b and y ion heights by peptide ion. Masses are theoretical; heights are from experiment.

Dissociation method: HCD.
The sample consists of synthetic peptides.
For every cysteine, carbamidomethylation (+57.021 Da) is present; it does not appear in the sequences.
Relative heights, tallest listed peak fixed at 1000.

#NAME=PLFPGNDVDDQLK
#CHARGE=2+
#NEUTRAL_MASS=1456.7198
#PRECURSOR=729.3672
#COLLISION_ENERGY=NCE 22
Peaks
(1100.522 1000) <y10+>
(624.299 650) <y11++>
(358.213 600) <b3+>
(211.144 450) <b2+>
(1247.590 200) <y11+>
(550.765 150) <y10++>

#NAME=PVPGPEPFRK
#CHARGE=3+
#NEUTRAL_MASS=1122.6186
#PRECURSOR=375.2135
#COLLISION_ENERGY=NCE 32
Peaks
(547.335 1000) <y4+>
(830.452 470) <y7+>
(351.203 410) <b4+>
(197.128 290) <b2+>
(773.430 190) <y6+>
(464.256 180) <y8++>
(415.730 150) <y7++>
(274.171 130) <y4++>
(387.219 130) <y6++>
(450.282 110) <y3+>
(676.378 110) <y5+>
(303.214 30) <y2+>
(147.113 20) <y1+>
(294.181 20) <b3+>
(448.255 20) <b5+>

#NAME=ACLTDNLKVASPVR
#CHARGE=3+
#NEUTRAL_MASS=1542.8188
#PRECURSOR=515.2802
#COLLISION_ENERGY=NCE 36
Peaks
(628.378 1000) <y6+>
(529.309 760) <y5+>
(756.473 620) <y7+>
(600.341 380) <y11++>
(232.075 370) <b2+>
(656.883 290) <y12++>
(458.272 260) <y4+>
(175.119 180) <y1+>
(371.240 130) <y3+>
(492.303 120) <y9++>
(549.817 120) <y10++>
(869.557 120) <y8+>
(983.600 90) <y9+>
(1098.627 90) <y10+>
(378.740 80) <y7++>
(736.898 40) <y13++>
(1199.674 40) <y11+>
(435.282 30) <y8++>

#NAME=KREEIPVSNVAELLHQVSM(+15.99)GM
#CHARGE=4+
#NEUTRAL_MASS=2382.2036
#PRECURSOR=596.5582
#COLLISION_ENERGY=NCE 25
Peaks
(207.080 1000) <y2+>
(745.391 924) <b20+++>
(648.362 709) <b17+++>
(677.372 658) <b18+++>
(576.822 646) <b10++>
(150.058 595) <y1+>
(615.339 557) <b16+++>
(972.039 316) <b17++>
(441.147 279) <y4+>
(612.341 240) <b11++>
(354.115 215) <y3+>
(426.751 215) <b7++>
(676.862 203) <b12++>
(527.288 190) <b9++>
(726.384 190) <b19+++>
(733.404 165) <b13++>
(656.373 114) <b5+>
(789.946 114) <b14++>
(328.690 101) <b5++>
(922.505 89) <b16++>
(1015.555 89) <b18++>
(377.216 63) <b6++>
(470.267 63) <b8++>
(543.289 51) <b4+>
(572.653 51) <b15+++>
(858.476 51) <b15++>
(408.563 38) <b11+++>
(852.494 38) <b7+>
(489.272 25) <b13+++>
(766.366 25) <y14++>
(805.333 25) <y7+>
(864.426 25) <y16++>
(918.417 25) <y8+>
(384.884 13) <b10+++>
(451.577 13) <b12+++>
(752.377 13) <y20+++>

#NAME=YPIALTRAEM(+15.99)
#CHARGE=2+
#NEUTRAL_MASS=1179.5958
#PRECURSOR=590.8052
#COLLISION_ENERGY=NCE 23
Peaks
(509.273 1000) <y9++>
(807.403 570) <y7+>
(920.487 350) <y8+>
(261.123 310) <b2+>
(736.366 290) <y6+>
(623.282 280) <y5+>
(374.207 230) <b3+>
(445.245 180) <b4+>
(558.329 120) <b5+>
(460.747 110) <y8++>
(166.053 100) <y1+>
(522.234 80) <y4+>
(1015.557 80) <b9+>
(508.282 70) <b9++>
(1017.540 50) <y9+>
(295.096 30) <y2+>
(366.133 30) <y3+>
(659.376 30) <b6+>
(815.477 30) <b7+>
(886.515 30) <b8+>

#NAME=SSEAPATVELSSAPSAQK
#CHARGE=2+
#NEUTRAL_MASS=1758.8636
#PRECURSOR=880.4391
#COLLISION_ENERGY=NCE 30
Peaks
(1017.521 1000) <y10+>
(1385.727 980) <y14+>
(693.367 910) <y14++>
(530.293 880) <y5+>
(775.394 650) <y8+>
(304.114 580) <b3+>
(1116.589 490) <y11+>
(888.479 450) <y9+>
(1217.637 450) <y12+>
(375.151 340) <b4+>
(601.330 310) <y6+>
(688.362 300) <y7+>
(175.071 250) <b2+>
(728.886 160) <y15++>
(1288.674 150) <y13+>
(644.289 140) <b7+>
(743.357 140) <b8+>
(433.241 100) <y4+>
(275.171 70) <y2+>
(147.113 60) <y1+>
(872.400 50) <b9+>
(346.208 40) <y3+>
(543.241 40) <b6+>

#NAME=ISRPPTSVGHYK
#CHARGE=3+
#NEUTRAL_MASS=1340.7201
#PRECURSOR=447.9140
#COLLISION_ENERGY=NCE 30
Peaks
(614.825 1000) <y11++>
(504.257 140) <y4+>
(310.176 120) <y2+>
(690.357 120) <y6+>
(571.309 80) <y10++>
(985.510 70) <y9+>
(603.325 60) <y5+>
(739.410 50) <b7+>
(147.113 40) <y1+>
(447.235 40) <y3+>
(493.259 40) <y9++>
(357.224 30) <b3+>
(448.253 30) <b9++>
(652.378 30) <b6+>
(791.405 30) <y7+>
(201.123 20) <b2+>
(326.692 20) <b6++>
(345.682 20) <y6++>
(454.277 20) <b4+>
(895.500 20) <b9+>
(227.642 10) <b4++>
(276.169 10) <b5++>
(302.166 10) <y5++>
(370.208 10) <b7++>
(888.457 10) <y8+>

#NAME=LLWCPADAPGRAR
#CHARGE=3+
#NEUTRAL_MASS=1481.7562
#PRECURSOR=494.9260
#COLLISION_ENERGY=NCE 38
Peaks
(455.746 1000) <y9++>
(314.188 880) <y6++>
(535.762 490) <y10++>
(627.369 260) <y6+>
(628.801 260) <y11++>
(175.119 190) <y1+>
(556.331 150) <y5+>
(910.485 130) <y9+>
(227.175 90) <b2+>
(278.669 80) <y5++>
(407.220 80) <y8++>
(371.701 60) <y7++>
(742.395 60) <y7+>
(813.433 50) <y8+>
(246.156 40) <y2+>
(413.255 20) <b3+>
(459.279 20) <y4+>
(573.285 10) <b4+>
(1070.516 10) <y10+>

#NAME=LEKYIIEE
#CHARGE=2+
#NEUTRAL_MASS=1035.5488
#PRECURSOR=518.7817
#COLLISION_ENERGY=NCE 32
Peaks
(647.376 1000) <b5+>
(148.060 776) <y1+>
(534.292 447) <b4+>
(243.134 400) <b2+>
(794.429 318) <y6+>
(760.460 306) <b6+>
(445.255 271) <b7++>
(277.103 212) <y2+>
(371.229 165) <b3+>
(923.472 118) <y7+>
(390.187 71) <y3+>
(462.240 71) <y7++>
(889.503 59) <b7+>

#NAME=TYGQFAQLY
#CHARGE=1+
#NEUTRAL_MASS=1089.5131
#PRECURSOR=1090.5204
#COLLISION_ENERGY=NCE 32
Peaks
(265.118 1000) <b2+>
(450.198 770) <b4+>
(597.267 490) <b5+>
(668.304 420) <b6+>
(182.081 380) <y1+>
(796.362 320) <b7+>
(322.140 240) <b3+>
(909.446 190) <b8+>
(295.165 180) <y2+>
(423.224 120) <y3+>
(494.261 80) <y4+>
(641.329 50) <y5+>

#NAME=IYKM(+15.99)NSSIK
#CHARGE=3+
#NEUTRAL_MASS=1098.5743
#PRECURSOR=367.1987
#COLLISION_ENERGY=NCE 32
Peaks
(147.113 1000) <y1+>
(695.339 360) <y6+>
(260.197 280) <y2+>
(412.221 270) <y7++>
(347.229 200) <y3+>
(548.304 190) <y5+>
(434.261 160) <y4+>
(493.752 110) <y8++>
(823.434 70) <y7+>
(405.250 30) <b3+>

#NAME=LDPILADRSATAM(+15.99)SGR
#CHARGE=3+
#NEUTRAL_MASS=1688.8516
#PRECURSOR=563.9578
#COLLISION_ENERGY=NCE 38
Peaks
(626.309 1000) <y12++>
(682.851 393) <y13++>
(569.767 268) <y11++>
(731.378 250) <y14++>
(229.118 143) <b2+>
(476.735 143) <y9++>
(175.119 125) <y1+>
(319.172 71) <y3+>
(232.140 54) <y2+>
(326.171 54) <b3+>
(466.208 36) <y4+>
(534.249 36) <y10++>
(537.245 36) <y5+>
(638.293 36) <y6+>
(796.362 36) <y8+>